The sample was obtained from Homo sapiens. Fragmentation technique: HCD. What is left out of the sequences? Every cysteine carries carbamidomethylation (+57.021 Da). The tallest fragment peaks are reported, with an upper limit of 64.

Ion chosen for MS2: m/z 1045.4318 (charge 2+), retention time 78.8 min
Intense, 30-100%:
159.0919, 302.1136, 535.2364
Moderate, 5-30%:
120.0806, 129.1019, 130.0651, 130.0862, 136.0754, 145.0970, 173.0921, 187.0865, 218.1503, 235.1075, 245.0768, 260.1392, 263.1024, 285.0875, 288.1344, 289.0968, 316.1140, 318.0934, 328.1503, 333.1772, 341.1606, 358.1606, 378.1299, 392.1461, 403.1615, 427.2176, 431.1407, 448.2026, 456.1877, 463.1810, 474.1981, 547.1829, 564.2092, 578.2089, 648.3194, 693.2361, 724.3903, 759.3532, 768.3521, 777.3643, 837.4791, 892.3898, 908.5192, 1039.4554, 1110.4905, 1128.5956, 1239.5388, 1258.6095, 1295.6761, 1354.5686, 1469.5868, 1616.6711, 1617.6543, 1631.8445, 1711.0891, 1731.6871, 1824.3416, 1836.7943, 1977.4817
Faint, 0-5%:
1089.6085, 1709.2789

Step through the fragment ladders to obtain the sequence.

For precursor m/z 1045.4318 and charge 2+: neutral mass 2088.849 Da.

Reading the y ions from the C-terminus, with water plus a proton (19.018) as the start:
y2 218.1503: +199.1325 = a gap (could be A + K, in either order)
y3 333.1772: +115.0269 = D
y4 448.2026: +115.0254 = D
y5 535.2364: +87.0338 = S
y6 648.3194: +113.0830 = L/I
y7 777.3643: +129.0449 = E
y8 892.3898: +115.0255 = D
y9 1039.4554: +147.0656 = F
y10 1110.4905: +71.0351 = A
y11 1239.5388: +129.0483 = E
y12 1354.5686: +115.0298 = D
y13 1469.5868: +115.0182 = D
y14 1616.6711: +147.0843 = F
y15 1731.6871: +115.0160 = D
Whole peptide (MH+) minus the last y ion: 358.17 = a gap, not read here

The b ions, taken from the N-terminus, build up from a proton (1.007):
b2 173.0921: +172.0848 = a gap (could be A + T, in either order)
b4 474.1981: +301.1060 = a gap (could be D + W, in either order)

b 173.0921 plus y 1731.6871 differs from the neutral mass plus two protons by 186.08 = W

Reading, N- to C-terminus: (172.0848 Da)WDFDDEAFDELSDD(199.1325 Da) (unresolved stretches are given as masses). Leu and Ile weigh the same, so both are written L.

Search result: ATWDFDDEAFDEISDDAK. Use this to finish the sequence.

172.0848: AT, 172.085 by calculation
199.1325: AK, 199.132 by calculation
Peptide mass: 2088.844 Da (calculated).

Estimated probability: 99%
Peak assignments: 218.1503 [y(2)], 333.1772 [y(3)], 448.2026 [y(4)], 535.2364 [y(5)], 648.3194 [y(6)], 777.3643 [y(7)], 892.3898 [y(8)], 1039.4554 [y(9)], 1110.4905 [y(10)], 1239.5388 [y(11)], 1354.5686 [y(12)], 1469.5868 [y(13)], 1616.6711 [y(14)], 1731.6871 [y(15)], 173.0921 [b(2)], 474.1981 [b(4)], 129.1019 [y(1)-18], 130.0862 [y(1)-17], 759.3532 [y(7)-18], 341.1606 [b(3)-18], 456.1877 [b(4)-18], 145.0970 [a(2)], 235.1075 [internal DF-28], 245.0768 [internal DE], 260.1392 [internal TW-28], 263.1024 [internal DF], 288.1344 [internal TW], 302.1136 [internal WD], 316.1140 [internal DEA], 318.0934 [internal SDD], 358.1606 [internal DEI], 378.1299 [internal DFD], 392.1461 [internal FDE], 403.1615 [internal TWD], 431.1407 [internal DDEA], 463.1810 [internal DEAF], 564.2092 [internal WDFD], 120.0806 [F immonium], 159.0919 [W immonium]